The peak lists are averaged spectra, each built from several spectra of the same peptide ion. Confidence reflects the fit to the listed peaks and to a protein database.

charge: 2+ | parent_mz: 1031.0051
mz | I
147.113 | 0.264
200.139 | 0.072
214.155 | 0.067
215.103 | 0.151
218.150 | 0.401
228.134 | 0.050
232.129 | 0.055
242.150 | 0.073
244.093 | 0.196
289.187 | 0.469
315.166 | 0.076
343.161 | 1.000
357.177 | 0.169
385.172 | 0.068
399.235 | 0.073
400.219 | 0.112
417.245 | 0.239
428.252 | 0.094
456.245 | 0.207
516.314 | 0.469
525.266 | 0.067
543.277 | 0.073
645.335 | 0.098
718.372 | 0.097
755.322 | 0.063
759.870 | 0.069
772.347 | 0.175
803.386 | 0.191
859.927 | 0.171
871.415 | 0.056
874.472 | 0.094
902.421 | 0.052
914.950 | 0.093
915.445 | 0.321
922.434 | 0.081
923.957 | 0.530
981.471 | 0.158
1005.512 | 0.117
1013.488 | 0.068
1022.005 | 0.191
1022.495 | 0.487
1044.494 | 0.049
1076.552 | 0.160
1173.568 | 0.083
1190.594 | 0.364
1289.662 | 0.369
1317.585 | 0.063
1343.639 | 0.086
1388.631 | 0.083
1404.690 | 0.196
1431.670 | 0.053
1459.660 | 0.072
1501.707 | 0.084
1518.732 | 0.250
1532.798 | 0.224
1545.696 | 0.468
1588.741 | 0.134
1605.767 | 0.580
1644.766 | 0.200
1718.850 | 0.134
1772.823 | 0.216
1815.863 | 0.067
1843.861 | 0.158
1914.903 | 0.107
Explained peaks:
343.161	b3+
1605.767	y15+
923.957	y17++
1022.495	p-NH3++
289.187	y3+
516.314	y5+
1545.696	b14+
218.150	y2+
1289.662	y12+
1190.594	y11+
915.445	y17-NH3++
147.113	y1+
1518.732	y14+
417.245	y4+
1772.823	b16+
456.245	b4+
1644.766	b15+
1404.690	y13+
244.093	DQ internal
803.386	y15++
1022.005	p-H2O++
772.347	b7+
859.927	y16++
357.177	DQL internal
1076.552	y10+
981.471	y18++
1843.861	b17+
215.103	b2+
1588.741	y15-NH3+
1718.850	y16+
1005.512	y9+
400.219	y4-NH3+
1914.903	b18+
645.335	y12++
718.372	y7+
428.252	a4+
874.472	y8+
914.950	y17-H2O++
1343.639	b12+
1501.707	y14-NH3+
1173.568	y11-NH3+
922.434	b17++
315.166	a3+
543.277	b5+
242.150	QL internal
399.235	y4-H2O+
200.139	y2-H2O+
759.870	y14++
214.155	QL-CO internal
525.266	b5-H2O+
1815.863	a17+
755.322	b7-NH3+
871.415	b8+
228.134	VQ internal
Best match: VDQLSNDVNAMRSDVQAAK
Certainty: 0.99
Other possibilities: none found
Modified residues: none; Backbone bonds with an ion: 17 of 18; Residues whose order the peaks leave open: S13-D14

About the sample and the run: Species of origin: Escherichia coli. Fragment ions were generated by HCD.